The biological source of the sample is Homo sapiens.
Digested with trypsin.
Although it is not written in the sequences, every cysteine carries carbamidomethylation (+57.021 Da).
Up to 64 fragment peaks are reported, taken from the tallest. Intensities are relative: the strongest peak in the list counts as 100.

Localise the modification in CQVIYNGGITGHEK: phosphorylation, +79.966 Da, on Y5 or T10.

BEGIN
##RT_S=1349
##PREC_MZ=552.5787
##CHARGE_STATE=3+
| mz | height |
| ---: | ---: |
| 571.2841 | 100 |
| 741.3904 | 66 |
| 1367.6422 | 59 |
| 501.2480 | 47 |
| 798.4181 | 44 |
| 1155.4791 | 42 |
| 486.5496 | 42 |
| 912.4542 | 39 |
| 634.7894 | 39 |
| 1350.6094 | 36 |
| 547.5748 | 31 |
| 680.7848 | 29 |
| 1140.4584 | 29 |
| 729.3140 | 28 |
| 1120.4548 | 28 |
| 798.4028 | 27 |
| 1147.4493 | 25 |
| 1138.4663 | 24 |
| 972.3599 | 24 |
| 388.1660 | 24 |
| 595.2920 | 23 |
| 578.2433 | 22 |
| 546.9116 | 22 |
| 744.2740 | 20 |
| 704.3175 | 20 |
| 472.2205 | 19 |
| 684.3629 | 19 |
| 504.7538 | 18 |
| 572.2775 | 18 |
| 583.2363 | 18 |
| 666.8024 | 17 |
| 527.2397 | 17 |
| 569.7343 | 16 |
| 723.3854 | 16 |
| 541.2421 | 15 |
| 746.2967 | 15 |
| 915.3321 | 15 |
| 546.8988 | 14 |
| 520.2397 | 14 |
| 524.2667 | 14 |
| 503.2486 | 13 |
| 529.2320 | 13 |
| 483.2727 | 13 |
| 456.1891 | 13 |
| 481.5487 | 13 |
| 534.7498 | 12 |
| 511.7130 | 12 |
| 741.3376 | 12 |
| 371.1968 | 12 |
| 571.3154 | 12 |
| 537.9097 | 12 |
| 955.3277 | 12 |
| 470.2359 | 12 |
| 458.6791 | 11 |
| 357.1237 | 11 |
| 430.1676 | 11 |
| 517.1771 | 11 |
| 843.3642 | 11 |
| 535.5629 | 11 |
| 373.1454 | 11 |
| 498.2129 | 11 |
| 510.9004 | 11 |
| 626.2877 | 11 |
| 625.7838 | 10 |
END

A modification at Y5 accounts for y5 at 571.2841, y7 at 741.3904 and y9 at 912.4542, whereas one at T10 does not. It is on Y5, making the peptide CQVIY[+79.9663]NGGITGHEK.

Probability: 99%
Interpreted peaks: 470.2359 (y4), 571.2841 (y5), 684.3629 (y6), 741.3904 (y7), 371.1968 (y7++), 798.4028 (y8), 912.4542 (y9), 1155.4791 (y10), 578.2433 (y10++), 634.7894 (y11++), 1367.6422 (y12), 388.1660 (b3), 501.2480 (b4), 744.2740 (b5), 915.3321 (b7), 972.3599 (b8), 723.3854 (y7-H2O), 1138.4663 (y10-NH3), 569.7343 (y10-NH3++), 625.7838 (y11-H2O++), 1350.6094 (y12-NH3), 955.3277 (b8-NH3), 746.2967 (b13-H2O++), 546.8988 (p-NH3+++), 456.1891 (int. VIY[+79.9663]), 626.2877 (y11-H2O++ isotope)